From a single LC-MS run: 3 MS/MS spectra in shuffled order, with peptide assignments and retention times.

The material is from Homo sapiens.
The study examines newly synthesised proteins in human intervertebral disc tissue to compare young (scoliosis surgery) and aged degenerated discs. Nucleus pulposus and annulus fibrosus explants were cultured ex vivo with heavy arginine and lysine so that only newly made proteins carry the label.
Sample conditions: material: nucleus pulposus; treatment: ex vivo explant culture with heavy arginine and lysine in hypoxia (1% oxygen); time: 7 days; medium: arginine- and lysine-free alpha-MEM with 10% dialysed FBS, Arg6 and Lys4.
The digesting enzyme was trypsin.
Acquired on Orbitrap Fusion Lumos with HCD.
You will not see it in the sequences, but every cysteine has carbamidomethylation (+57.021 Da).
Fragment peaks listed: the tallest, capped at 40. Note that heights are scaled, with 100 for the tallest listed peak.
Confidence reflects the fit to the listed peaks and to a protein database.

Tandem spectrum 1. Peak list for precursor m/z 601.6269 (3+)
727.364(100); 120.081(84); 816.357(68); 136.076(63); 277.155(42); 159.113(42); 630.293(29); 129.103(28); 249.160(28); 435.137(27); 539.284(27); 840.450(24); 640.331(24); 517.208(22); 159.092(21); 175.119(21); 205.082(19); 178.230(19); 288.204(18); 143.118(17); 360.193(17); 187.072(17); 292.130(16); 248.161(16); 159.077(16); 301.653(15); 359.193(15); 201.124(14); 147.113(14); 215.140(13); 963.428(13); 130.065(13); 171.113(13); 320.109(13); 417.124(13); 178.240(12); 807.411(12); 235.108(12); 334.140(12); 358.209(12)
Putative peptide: PTTCGIADFLSTYQTK (99%)
Fragment annotation:
ion	m/z
y6	727.364
Imm-F	120.081
b8	816.357
Imm-Y	136.076
b6	630.293
y1-H2O	129.103
y4	539.284
y7	840.450
y5	640.331
b5	517.208
AD internal	187.072
YQ internal	292.130
y2	248.161
AD-CO internal	159.077
y3-NH3	359.193
LS internal	201.124
y1	147.113
b9	963.428
a2	171.113
ADF internal	334.140
y3-H2O	358.209
RT (min): 103.4

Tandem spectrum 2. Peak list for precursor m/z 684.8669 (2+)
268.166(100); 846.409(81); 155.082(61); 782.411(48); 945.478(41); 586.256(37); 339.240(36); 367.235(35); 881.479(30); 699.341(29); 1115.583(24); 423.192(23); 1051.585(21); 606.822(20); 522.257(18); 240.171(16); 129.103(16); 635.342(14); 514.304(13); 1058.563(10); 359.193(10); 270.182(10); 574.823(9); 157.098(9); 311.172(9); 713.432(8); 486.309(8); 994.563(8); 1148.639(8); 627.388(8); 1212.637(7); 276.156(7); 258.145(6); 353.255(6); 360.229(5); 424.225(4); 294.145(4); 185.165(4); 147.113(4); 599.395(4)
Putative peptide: [Carbamyl]-LPGLVFLYM[Oxidation]EK (90%)
Fragment annotation:
ion	m/z
PGL internal	268.166
y6	846.409
y6-CH4SO	782.411
y7	945.478
y4	586.256
PGLV internal	367.235
y7-CH4SO	881.479
y5	699.341
y9	1115.583
y3	423.192
y9-CH4SO	1051.585
y10^2+	606.822
y4-CH4SO	522.257
a1	129.103
y5-CH4SO	635.342
PGLVF internal	514.304
y8	1058.563
y3-CH4SO	359.193
GLV internal	270.182
y10-CH4SO^2+	574.823
b1	157.098
b3	311.172
y8-CH4SO	994.563
y10-CH4SO	1148.639
PGLVFL internal	627.388
y10	1212.637
y2	276.156
y2-H2O	258.145
LVF internal	360.229
FLY internal	424.225
y1	147.113
RT (min): 149.1

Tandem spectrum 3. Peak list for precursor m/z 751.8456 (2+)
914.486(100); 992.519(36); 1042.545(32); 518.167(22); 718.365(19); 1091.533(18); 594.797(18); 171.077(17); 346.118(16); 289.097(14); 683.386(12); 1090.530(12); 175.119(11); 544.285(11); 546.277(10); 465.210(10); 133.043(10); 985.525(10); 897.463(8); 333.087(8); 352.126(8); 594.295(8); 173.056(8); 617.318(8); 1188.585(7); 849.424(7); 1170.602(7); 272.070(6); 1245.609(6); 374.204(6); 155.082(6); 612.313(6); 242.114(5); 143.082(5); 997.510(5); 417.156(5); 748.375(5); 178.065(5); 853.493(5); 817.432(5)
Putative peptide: [Carbamyl]-ECQGAPVTASHFR (90%)
Fragment annotation:
ion	m/z
y8	914.486
y10	1042.545
b4	518.167
y6	718.365
CQG internal	346.118
CQ internal	289.097
y1	175.119
y4	546.277
Imm-C(cam)	133.043
y9	985.525
y8-NH3	897.463
b2	333.087
b1	173.056
y5	617.318
y11	1170.602
CQGA internal	417.156
y7	817.432
RT (min): 29.9